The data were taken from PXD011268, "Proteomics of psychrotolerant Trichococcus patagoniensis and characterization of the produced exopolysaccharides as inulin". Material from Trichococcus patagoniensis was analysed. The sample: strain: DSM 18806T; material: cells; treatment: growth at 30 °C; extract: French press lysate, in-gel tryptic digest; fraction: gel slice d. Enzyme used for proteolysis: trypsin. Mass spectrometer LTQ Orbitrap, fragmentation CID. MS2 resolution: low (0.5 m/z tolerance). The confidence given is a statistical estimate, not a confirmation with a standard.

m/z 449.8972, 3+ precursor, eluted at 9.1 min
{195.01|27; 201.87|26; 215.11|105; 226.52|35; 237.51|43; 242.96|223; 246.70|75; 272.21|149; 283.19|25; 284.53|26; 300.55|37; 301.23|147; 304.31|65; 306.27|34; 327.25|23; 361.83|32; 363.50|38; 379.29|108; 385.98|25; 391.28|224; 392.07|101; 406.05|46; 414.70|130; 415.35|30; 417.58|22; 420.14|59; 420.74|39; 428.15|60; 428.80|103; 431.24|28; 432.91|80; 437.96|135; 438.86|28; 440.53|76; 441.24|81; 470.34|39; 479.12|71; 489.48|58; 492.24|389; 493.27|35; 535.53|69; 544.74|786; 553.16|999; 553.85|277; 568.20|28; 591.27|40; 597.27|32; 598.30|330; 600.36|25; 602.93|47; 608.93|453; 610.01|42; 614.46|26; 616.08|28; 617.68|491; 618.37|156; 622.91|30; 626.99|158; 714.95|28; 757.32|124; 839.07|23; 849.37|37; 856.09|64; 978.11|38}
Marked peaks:
391.28 y3 +SER
492.24 y4 +T
591.27 y5 +V
849.37 y7 +EE
553.16 y9²⁺ +QK
617.68 y10²⁺ +E
242.96 b2 +IE
757.32 b6
379.29 b6²⁺
428.80 b7²⁺ +V
608.93 y10-H2O²⁺
215.11 a2
493.27 y4+i
Peptide matches:
#1 IEQKEEVTSER: 0.99
Modified residues: none
Chemical formula: C55H94N16O23
Theoretical neutral mass: 1346.6678 Da
Precursor mass error: +1.5 ppm
Backbone bonds with an ion: 6 of 10
Protein match: CBS domain protein (C8U37_109120, A0A2T5IKK1)
Protein positions: 156-166
Organism: Trichococcus patagoniensis
Precursor neutral mass: 1346.670 Da
Order not fixed by the main ion series: Q3-K4, S9-R11